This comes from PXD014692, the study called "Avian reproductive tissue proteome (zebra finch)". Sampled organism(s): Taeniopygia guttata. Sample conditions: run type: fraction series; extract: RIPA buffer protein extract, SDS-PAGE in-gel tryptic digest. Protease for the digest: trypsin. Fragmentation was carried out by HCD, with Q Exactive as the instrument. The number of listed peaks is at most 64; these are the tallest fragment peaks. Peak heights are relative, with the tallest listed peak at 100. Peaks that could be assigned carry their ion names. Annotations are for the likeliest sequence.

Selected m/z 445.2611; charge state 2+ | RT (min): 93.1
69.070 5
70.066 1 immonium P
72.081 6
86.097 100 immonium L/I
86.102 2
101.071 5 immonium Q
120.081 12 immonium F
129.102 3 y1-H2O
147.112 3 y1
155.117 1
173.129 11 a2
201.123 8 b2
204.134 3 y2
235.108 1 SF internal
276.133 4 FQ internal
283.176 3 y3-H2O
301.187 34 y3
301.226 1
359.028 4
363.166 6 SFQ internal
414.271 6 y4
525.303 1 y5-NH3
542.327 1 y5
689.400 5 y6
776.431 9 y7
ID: ISFQLPGK (confidence 99%)
Modifications: none; From protein: Transmembrane p24 trafficking protein 10 (TMED10, A0A674H1Q3); Residues: 33-40; Organism: Taeniopygia guttata; Termini: one end was not made by the enzyme; Stretches of unproven order: none